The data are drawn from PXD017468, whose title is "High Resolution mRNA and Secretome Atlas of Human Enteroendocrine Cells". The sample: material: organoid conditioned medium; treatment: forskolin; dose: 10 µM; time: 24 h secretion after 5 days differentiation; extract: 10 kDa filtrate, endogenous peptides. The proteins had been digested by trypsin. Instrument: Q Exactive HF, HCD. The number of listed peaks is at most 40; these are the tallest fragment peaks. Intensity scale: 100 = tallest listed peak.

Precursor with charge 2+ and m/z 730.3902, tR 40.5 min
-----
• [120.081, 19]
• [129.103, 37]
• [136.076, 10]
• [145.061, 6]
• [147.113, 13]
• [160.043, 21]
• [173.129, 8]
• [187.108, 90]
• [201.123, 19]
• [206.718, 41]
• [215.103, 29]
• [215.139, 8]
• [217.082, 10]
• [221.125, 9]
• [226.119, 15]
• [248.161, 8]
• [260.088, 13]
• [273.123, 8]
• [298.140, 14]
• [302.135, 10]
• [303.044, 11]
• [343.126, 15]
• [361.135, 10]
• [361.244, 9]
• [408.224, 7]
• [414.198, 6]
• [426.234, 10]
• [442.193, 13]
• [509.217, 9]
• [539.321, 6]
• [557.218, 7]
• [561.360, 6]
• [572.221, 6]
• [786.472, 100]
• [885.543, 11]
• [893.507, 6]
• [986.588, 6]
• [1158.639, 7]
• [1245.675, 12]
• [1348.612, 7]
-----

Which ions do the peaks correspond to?
147.113 (y(1) +K) | 248.161 (y(2) +T) | 361.244 (y(3) +L) | 561.360 (y(5) +SI) | 786.472 (y(7) +PQ) | 885.543 (y(8) +V) | 986.588 (y(9) +T) | 1158.639 (y(11) +GD) | 1245.675 (y(12) +S) | 215.103 (b(2) +DV) | 302.135 (b(3) +S) | 129.103 (y(1)-H2O) | 557.218 (b(6)-H2O) | 187.108 (a(2)) | 145.061 (int SG) | 173.129 (int TV-CO) | 201.123 (int TV) | 215.139 (int LT) | 217.082 (int DT) | 226.119 (int PQ) | 260.088 (int SGD) | 361.135 (int SGDT) | 426.234 (int TVPQ) | 539.321 (int PQSIL)

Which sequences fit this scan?
1. DVSGDTVPQSILTK, almost certain, 99%

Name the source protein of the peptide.
Programmed cell death 6-interacting protein (PDCD6IP, Q8WUM4), residues 407 to 420.

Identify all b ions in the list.
b2 and b3.

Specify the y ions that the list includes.
y1, y2, y3, y5, y7, y8, y9, y11 and y12.